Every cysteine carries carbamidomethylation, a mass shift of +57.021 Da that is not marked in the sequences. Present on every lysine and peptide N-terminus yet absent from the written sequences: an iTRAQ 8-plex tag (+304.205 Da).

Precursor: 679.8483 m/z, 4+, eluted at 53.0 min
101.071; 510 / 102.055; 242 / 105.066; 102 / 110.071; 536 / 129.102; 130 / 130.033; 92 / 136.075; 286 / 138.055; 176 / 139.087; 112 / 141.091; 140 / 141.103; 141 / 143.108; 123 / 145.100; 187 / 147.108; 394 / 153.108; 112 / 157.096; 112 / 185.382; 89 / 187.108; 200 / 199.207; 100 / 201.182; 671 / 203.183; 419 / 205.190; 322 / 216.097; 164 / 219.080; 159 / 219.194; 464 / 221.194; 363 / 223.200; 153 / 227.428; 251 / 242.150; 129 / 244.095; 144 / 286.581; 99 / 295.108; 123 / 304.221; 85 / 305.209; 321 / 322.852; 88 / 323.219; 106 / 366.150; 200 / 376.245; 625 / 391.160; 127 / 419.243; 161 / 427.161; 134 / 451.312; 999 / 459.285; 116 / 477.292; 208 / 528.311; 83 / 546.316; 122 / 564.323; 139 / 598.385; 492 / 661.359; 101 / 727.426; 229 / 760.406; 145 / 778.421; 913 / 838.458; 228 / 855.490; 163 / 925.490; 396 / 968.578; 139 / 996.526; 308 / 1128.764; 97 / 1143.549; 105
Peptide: ATSN[Deamidated]VFAM[Oxidation]FDQSQIQEFK
Confidence: 95%
Modified residues: deamidation on N4 and oxidation on M8
Formula: C107[13C]14H186N28[15N]2O38S
Monoisotopic mass: 2715.3675 Da
Precursor error: -1.3 ppm
Cleavages seen: 12 of 17
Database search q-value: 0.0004
Neutral mass: 2715.364 Da
Residues the ladder does not order: N4-V5, F9-Q13
Fragment ions: 101.071 -> Imm-Q, 102.055 -> Imm-E, 305.209 -> tag ion, 376.245 -> b1, 391.160 -> FDQ internal, 419.243 -> y4-18^2, 451.312 -> y1, 459.285 -> b2-18, 477.292 -> b2, 546.316 -> b3-18, 564.323 -> b3, 598.385 -> y2, 661.359 -> b4-18, 727.426 -> y3, 760.406 -> b5-18, 778.421 -> b5, 838.458 -> y4-17, 855.490 -> y4, 925.490 -> b6, 968.578 -> y5, 996.526 -> b7, 1143.549 -> b8

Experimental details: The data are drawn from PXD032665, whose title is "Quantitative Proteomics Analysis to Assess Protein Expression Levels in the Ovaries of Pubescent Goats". Species sampled: Capra hircus. Sample details: strain: Anhui white goat; material: ovary; itraq mix: prepubertal and pubertal ovaries. Digestion was done with trypsin. Analysis was carried out on Q Exactive HF.